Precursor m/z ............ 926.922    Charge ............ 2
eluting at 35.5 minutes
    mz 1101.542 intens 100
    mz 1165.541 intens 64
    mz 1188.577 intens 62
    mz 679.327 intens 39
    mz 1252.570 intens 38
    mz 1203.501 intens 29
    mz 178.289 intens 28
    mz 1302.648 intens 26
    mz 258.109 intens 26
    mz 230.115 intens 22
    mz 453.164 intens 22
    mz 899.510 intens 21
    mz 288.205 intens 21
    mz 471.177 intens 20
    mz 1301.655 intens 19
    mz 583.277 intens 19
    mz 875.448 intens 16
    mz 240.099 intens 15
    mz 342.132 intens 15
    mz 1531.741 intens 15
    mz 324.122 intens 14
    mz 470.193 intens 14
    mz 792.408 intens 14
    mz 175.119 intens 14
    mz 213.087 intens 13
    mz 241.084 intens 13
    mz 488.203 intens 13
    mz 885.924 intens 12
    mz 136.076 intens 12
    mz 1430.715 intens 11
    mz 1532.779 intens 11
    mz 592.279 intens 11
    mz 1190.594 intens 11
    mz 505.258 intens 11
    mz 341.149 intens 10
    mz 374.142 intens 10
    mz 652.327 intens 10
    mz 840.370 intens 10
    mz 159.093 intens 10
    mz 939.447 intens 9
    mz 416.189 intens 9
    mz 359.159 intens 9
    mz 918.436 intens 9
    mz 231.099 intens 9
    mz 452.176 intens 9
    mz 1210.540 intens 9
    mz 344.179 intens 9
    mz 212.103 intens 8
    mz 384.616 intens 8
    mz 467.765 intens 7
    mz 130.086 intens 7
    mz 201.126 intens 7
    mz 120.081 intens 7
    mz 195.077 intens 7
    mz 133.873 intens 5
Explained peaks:
Imm-W: 159.093
y1: 175.119
a2: 230.115
b2-H2O: 240.099
b2-NH3: 241.084
b2: 258.109
b3-H2O: 341.149
b3-NH3: 342.132
y2-NH3: 344.179
b3: 359.159
internal PEM(ox): 374.142
b4-H2O: 470.193
b4-NH3: 471.177
b4: 488.203
y4: 505.258
y10²⁺: 583.277
y5: 592.279
y6: 679.327
y7: 792.408
y8-CH4SO: 875.448
y8: 939.447
y10-CH4SO: 1101.542
y10: 1165.541
y11-CH4SO: 1188.577
y11: 1252.570
y12-CH4SO: 1301.655
y12-CH4SO+i: 1302.648
Rank 1: QETELSPEM(ox)ISSGSWR [99%]
Formula: C77H121N21O30S; Residues the ladder does not order: Q1-E2, P7-E8, G13-W15

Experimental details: The proteins had been digested by trypsin. MS2 spectra: HCD, acquired on Orbitrap Fusion Lumos.